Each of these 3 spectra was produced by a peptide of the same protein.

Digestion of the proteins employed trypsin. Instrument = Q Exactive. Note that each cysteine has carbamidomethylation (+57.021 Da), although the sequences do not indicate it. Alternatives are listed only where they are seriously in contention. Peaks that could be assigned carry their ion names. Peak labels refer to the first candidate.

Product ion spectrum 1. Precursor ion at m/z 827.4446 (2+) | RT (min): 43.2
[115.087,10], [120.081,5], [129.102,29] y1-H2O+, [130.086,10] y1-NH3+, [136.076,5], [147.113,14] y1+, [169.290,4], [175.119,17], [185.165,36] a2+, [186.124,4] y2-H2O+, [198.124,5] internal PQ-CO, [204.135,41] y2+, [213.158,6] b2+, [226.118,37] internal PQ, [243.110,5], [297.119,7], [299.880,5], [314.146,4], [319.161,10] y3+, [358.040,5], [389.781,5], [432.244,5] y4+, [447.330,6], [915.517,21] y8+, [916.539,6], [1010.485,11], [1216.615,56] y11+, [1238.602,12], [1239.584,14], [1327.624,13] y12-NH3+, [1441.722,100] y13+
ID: IVPQGEDVRIDIDGK
Confidence: high, 99%

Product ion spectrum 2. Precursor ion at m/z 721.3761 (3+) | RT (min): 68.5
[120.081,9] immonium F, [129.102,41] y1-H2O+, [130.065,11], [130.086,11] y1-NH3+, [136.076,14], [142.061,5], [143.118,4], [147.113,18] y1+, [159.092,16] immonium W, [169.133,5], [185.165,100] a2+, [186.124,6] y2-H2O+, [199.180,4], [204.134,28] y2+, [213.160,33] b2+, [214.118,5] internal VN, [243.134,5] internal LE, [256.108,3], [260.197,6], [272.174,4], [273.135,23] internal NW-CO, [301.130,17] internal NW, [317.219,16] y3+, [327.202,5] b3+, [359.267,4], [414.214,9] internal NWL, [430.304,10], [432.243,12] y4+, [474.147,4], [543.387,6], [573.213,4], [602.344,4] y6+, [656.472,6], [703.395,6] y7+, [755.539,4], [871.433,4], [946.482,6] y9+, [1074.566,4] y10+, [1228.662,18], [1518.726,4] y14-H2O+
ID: IVNWLEEGFKNETGIDLGK
Confidence: high, 99%

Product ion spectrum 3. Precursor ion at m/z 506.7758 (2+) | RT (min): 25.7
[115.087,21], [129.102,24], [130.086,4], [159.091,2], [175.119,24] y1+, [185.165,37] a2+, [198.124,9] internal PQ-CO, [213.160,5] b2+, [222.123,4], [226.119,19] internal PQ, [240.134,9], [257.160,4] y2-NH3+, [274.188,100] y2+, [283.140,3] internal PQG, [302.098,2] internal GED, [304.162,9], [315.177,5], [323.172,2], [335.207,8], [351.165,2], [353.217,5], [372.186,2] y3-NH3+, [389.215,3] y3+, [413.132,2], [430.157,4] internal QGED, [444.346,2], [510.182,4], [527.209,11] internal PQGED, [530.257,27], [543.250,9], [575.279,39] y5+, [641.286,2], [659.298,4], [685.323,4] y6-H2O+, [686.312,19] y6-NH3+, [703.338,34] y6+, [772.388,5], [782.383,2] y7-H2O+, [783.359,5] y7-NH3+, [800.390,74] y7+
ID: IVPQGEDVR
Confidence: high, 99%

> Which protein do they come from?
Chaperone protein DnaK (dnaK, A0A0B7GVT9, Treponema phagedenis).

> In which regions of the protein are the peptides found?
IVPQGEDVR (91-99), IVPQGEDVRIDIDGK (91-105), IVNWLEEGFKNETGIDLGK (230-248).

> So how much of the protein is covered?
The peptides cover 34 of the 637 residues, i.e. 5%.